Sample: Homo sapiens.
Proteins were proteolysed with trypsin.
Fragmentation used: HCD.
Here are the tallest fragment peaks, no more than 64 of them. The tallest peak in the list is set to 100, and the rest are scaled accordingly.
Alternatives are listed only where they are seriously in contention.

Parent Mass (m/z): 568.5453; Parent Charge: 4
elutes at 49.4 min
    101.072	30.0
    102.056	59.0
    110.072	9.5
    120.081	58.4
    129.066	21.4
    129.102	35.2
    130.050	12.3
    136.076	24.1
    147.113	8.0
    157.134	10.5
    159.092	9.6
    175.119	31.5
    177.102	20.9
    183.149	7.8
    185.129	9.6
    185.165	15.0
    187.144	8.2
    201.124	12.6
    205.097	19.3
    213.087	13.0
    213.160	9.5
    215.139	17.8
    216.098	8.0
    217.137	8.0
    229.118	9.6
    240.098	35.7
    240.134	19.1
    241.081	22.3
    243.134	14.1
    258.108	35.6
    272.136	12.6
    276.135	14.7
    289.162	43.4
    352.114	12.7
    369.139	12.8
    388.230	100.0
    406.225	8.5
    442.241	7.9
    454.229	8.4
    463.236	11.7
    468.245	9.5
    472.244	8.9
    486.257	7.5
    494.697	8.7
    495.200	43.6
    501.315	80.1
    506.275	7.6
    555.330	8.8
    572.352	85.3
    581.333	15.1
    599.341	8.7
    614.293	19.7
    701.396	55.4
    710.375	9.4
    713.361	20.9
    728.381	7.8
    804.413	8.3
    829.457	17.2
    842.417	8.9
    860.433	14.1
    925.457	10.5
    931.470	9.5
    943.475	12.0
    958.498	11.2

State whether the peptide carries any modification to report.
No, there is none to report.

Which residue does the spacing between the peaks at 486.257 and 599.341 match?
Gap 113.084: leucine or isoleucine (L/I), residue mass 113.084.

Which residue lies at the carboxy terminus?
Arginine, i.e. R.

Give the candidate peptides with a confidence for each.
1. EKIDLENTLEQEQEALVNR: 99%

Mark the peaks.
388.23	y3
572.35	y5
501.32	y4
102.06	a1
701.40	y6
289.16	y2
240.10	internal-EQ-H2O
258.11	internal-EQ
175.12	y1
101.07	imm. Q
240.13	b2-H2O
215.14	internal-TL
829.46	y7
581.33	b5-H2O
185.17	internal-LV-CO
243.13	internal-LE
272.14	y2-NH3
201.12	internal-ID-CO
943.48	b8
463.24	b8-H2O²⁺
958.50	y8
157.13	internal-AL-CO
925.46	b8-H2O
185.13	internal-AL
229.12	internal-ID
468.25	b4-H2O
213.16	internal-LV
710.38	b6-H2O
472.24	b8²⁺
555.33	y5-NH3
599.34	b5
406.23	y7-H2O²⁺
187.14	internal-TL-CO
216.10	internal-NT
728.38	b6
486.26	b4

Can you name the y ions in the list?
y1, y2, y3, y4, y5, y6, y7 and y8.

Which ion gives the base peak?
m/z 388.230, ion y3, the last 3 residues (VNR), charge 1+.

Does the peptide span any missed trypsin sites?
The peptide has 1, after K2.

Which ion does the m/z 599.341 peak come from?
You are looking at b5 at m/z 599.341, which corresponds to the first 5 residues (EKIDL), charge 1+.